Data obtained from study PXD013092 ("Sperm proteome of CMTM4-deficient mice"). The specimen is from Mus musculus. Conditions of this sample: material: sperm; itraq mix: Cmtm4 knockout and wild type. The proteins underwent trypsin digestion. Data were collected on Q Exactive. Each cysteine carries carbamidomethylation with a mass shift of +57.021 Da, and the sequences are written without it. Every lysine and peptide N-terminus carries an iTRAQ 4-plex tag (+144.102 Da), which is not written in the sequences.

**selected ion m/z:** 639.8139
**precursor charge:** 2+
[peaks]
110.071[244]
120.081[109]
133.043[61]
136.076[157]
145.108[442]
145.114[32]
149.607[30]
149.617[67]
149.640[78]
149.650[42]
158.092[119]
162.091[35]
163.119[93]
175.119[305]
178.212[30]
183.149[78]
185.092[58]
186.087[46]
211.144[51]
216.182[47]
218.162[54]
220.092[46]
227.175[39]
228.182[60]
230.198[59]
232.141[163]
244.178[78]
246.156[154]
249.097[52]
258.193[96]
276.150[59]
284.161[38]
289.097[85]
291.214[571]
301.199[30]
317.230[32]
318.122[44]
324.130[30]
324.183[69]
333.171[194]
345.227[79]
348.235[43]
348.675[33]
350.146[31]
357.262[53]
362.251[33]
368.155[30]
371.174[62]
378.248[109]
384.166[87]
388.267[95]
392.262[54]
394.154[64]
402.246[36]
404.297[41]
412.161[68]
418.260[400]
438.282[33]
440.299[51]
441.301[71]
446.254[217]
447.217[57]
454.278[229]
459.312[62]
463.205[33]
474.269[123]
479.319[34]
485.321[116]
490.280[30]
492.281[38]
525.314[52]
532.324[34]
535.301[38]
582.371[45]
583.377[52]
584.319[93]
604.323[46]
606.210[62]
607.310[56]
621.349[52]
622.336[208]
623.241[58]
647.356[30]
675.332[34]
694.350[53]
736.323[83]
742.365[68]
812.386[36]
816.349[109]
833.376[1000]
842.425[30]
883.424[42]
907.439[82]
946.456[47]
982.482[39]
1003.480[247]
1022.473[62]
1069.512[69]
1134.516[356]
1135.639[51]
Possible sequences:
- MGIPICGACR [99%]
PTMs: only the fixed ones; Chemical formula: C49[13C]3H91N16[15N]O14S3; Calculated monoisotopic mass: 1277.6165 Da; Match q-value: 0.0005; Organism: Mus musculus; Residues whose order the peaks leave open: G7-C9
Interpreted peaks: {"imm C(cam)": 133.043, "cleaved tag": 145.108, "y1-NH3": 158.092, "y1": 175.119, "b1": 276.150, "internal-CGA": 289.097, "y2-NH3": 318.122, "b2": 333.171, "internal-PIC": 371.174, "a3": 418.260, "b3": 446.254, "y4": 463.205, "y5-NH3": 606.210, "y5": 623.241, "y6": 736.323, "y7-NH3": 816.349, "y7": 833.376, "y8": 946.456, "y9": 1003.480}